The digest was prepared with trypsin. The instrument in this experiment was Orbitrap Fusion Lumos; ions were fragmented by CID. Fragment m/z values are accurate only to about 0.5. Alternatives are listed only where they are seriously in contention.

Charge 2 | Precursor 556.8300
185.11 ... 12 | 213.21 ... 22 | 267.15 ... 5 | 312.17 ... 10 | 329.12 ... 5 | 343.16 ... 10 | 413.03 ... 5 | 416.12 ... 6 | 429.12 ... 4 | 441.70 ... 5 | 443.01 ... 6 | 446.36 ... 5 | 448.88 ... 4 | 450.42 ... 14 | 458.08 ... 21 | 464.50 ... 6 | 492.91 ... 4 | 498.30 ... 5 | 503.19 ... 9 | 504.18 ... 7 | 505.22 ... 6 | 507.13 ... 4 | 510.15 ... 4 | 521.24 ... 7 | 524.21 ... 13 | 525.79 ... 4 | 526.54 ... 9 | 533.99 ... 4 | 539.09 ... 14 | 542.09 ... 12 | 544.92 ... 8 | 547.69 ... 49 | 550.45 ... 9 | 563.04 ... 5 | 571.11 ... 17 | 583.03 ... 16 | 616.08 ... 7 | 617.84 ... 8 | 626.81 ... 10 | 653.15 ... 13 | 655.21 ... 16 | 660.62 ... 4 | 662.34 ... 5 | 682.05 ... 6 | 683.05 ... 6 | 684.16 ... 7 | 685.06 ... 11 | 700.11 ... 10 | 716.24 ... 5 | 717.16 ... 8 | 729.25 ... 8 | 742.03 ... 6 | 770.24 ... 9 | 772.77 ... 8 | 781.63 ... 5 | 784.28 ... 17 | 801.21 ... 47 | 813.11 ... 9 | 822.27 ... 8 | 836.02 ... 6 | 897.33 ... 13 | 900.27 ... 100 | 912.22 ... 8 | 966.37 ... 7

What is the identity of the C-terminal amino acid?
Lysine [K].

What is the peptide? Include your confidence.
{"VIVTEIDPVK": "secure"}

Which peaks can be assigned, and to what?
mz,ion
185.11,a2
213.21,b2
312.17,b3
343.16,y3
413.03,b4
458.08,y4
507.13,y9^2
524.21,b5-H2O
542.09,b5
547.69,p-H2O^2
571.11,y5
655.21,b6
700.11,y6
770.24,b7
784.28,y7-NH3
801.21,y7
900.27,y8
966.37,b9

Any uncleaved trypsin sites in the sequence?
None were missed.

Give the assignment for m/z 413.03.
The ion b4 gives the peak at m/z 413.03; it corresponds to the first 4 residues (VIVT), charge 1+.